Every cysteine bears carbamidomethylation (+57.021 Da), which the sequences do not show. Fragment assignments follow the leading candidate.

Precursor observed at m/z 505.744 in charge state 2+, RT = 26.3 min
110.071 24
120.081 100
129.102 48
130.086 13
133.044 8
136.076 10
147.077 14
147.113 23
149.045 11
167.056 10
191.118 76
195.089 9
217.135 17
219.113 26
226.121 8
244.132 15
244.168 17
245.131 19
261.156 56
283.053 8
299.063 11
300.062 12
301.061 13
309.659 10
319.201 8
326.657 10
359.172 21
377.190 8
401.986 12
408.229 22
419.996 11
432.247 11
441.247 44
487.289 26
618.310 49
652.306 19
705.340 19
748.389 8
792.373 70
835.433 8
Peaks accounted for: y1 +K (147.113), y3 +AT (319.201), y6 +PSD (618.310), y6²⁺ (309.659), y7 +S (705.340), y8 +S (792.373), b2 +AF (219.113), y1-H2O (129.102), y1-NH3 (130.086), a2 (191.118), Imm-F (120.081)
Rank 1: AFSSPSDATK 99%
Modifications: none; Calculated mass: 1009.4716 Da; Bond coverage: 5 of 9; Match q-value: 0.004; Protein: ATP-dependent (S)-NAD(P)H-hydrate dehydratase (naxd, F1Q575); Specificity: one end was not made by the enzyme; Residues whose order the peaks leave open: A1-F2, P5-D7, A8-T9

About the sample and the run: The specimen is from Danio rerio. Zebrafish carrying CRISPR knockout alleles of naa80, the actin N-terminal acetyltransferase, were used to test whether Naa80 acetylates actins in vivo. Skeletal muscle, heart and gut from wild-type, heterozygous and homozygous (two allele) adult fish were analysed by shotgun proteomics to read actin N-terminal acetylation status. Sample details: material: gut; genotype: wild type. The enzyme used for digestion was trypsin. Instrument: Orbitrap Exploris 480, HCD.